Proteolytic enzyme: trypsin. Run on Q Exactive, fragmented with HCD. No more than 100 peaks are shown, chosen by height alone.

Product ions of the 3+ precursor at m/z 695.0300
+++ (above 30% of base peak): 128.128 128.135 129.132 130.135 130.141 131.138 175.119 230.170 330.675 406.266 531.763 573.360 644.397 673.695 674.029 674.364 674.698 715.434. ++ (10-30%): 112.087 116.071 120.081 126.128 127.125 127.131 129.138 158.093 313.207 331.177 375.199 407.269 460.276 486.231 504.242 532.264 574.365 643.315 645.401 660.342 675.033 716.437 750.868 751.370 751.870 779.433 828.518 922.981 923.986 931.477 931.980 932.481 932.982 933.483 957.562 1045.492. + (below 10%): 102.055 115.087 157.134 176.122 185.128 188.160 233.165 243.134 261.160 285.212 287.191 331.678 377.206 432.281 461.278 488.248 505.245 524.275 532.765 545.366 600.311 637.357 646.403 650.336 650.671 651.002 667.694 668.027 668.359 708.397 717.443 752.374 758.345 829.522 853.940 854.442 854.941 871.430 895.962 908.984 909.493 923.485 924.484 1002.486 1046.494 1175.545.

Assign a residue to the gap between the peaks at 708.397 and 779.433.
Taking the difference yields 71.036, in agreement with alanine (A), residue mass 71.037.

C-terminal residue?
R (arginine).

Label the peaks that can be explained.
175.119 -> y1 +R; 375.199 -> y3 +AE; 504.242 -> y4 +E; 660.342 -> y5 +R; 330.675 -> y5^2; 488.248 -> y8^2 +SLD; 531.763 -> y9^2 +S; 853.940 -> y15^2; 377.206 -> b1 +[+229.1629]-M[+15.9949]; 524.275 -> b2 +F; 637.357 -> b3 +L; 708.397 -> b4 +A; 779.433 -> b5 +A; 158.093 -> y1-17; 486.231 -> y4-18; 643.315 -> y5-17; 758.345 -> y6-17; 871.430 -> y7-17; 1045.492 -> y9-17; 460.276 -> b2-64; 573.360 -> b3-64; 644.397 -> b4-64; 715.434 -> b5-64; 828.518 -> b6-64; 957.562 -> b7-64; 673.695 -> parent-64^3; 102.055 -> Imm-E; 112.087 -> Imm-R-17; 120.081 -> Imm-F; 230.170 -> tag ion; 126.128 -> tag reporter; 127.125 -> tag reporter; 127.131 -> tag reporter; 128.128 -> tag reporter; 128.135 -> tag reporter; 129.132 -> tag reporter; 129.138 -> tag reporter; 130.135 -> tag reporter; 130.141 -> tag reporter; 131.138 -> tag reporter; 176.122 -> y1 M+1; 331.177 -> y5^2 M+1; 331.678 -> y5^2 M+2; 461.278 -> b2-64 M+1; 505.245 -> y4 M+1; 532.264 -> y9^2 M+1; 532.765 -> y9^2 M+2; 574.365 -> b3-64 M+1; 645.401 -> b4-64 M+1; 646.403 -> b4-64 M+2; 674.029 -> parent-64^3 M+1; 674.364 -> parent-64^3 M+2; 674.698 -> parent-64^3 M+3; 716.437 -> b5-64 M+1; 717.443 -> b5-64 M+2; 829.522 -> b6-64 M+1; 854.442 -> y15^2 M+1; 854.941 -> y15^2 M+2; 1046.494 -> y9-17 M+1

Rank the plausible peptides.
[+229.1629]-M[+15.9949]FLAALESSLDREAER
P(correct): 0.99

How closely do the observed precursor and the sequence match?
Error +3.0 ppm vs. calculated m/z 695.0279.

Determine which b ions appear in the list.
b1, b2, b3, b4 and b5.

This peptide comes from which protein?
Tripartite motif-containing protein 72 (Trim72, Q1XH17), residues 181 to 196.

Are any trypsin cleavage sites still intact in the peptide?
Uncut after R12; total 1.